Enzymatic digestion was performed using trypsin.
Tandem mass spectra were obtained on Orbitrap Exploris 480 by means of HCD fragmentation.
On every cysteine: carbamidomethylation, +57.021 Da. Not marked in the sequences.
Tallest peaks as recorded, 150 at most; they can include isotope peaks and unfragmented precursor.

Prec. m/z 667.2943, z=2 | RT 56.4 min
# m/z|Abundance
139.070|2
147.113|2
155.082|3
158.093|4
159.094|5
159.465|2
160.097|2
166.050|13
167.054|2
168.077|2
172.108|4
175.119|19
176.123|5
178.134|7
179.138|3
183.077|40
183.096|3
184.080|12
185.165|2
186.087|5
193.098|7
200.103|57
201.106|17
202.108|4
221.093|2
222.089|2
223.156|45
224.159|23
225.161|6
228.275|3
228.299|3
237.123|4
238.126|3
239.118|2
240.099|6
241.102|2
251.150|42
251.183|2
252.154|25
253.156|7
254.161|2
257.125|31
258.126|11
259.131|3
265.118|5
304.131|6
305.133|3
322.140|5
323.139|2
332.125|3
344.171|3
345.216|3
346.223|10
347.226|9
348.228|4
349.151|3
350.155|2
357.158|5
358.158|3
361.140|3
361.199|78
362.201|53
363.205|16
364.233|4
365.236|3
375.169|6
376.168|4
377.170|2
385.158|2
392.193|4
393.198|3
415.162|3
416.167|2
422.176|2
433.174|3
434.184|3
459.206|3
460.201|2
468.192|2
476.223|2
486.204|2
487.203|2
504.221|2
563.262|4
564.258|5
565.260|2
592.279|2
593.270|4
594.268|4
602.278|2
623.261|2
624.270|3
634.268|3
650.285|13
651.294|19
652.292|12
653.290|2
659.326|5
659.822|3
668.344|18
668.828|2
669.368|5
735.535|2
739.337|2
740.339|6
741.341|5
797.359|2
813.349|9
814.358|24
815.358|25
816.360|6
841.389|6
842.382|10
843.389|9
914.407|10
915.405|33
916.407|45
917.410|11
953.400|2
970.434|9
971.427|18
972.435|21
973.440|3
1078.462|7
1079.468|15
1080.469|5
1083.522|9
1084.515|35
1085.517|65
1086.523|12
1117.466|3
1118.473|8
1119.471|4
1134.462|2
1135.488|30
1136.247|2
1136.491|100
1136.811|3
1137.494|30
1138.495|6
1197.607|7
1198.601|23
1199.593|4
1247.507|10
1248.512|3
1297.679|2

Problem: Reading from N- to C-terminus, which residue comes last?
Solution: Arginine, R.

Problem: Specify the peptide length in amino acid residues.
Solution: 11 amino acid residues.

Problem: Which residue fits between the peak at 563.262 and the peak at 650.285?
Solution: gap=87.023; residue=serine (S); residue mass=87.032

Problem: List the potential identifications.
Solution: AQGYTYSSDWR
Posterior probability: 99%
Not ruled out: -

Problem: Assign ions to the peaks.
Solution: y1-NH3+ at 158.093, imm(W) at 159.094, a2+ at 172.108, y1+ at 175.119, y1+ isotope at 176.123, b2-NH3+ at 183.077, b2-NH3+ isotope at 184.080, b2+ at 200.103, b2+ isotope at 201.106, b2+ 2nd isotope at 202.108, b3-H2O+ at 239.118, b3-NH3+ at 240.099, b3-NH3+ isotope at 241.102, b3+ at 257.125, b3+ isotope at 258.126, b3+ 2nd isotope at 259.131, internal GYT-H2O at 304.131, internal GYT at 322.140, y2-NH3+ at 344.171, internal QGY at 349.151, y2+ at 361.199, y3-NH3+ at 459.206, y3+ at 476.223, y4+ at 563.262, y10-NH3++ at 623.261, y5+ at 650.285, y6+ at 813.349, y7+ at 914.407, y9-NH3+ at 1117.466

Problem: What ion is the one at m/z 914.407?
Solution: Ion y7+ is the peak at m/z 914.407: the last 7 residues (TYSSDWR), charge 1+.

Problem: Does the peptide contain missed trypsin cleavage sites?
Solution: Zero.

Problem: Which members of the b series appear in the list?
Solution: b2 and b3.

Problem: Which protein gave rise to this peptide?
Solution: Vitellogenin (VG, Q27309), residues 1096 to 1106 (not unique: other genes encoding it, 1).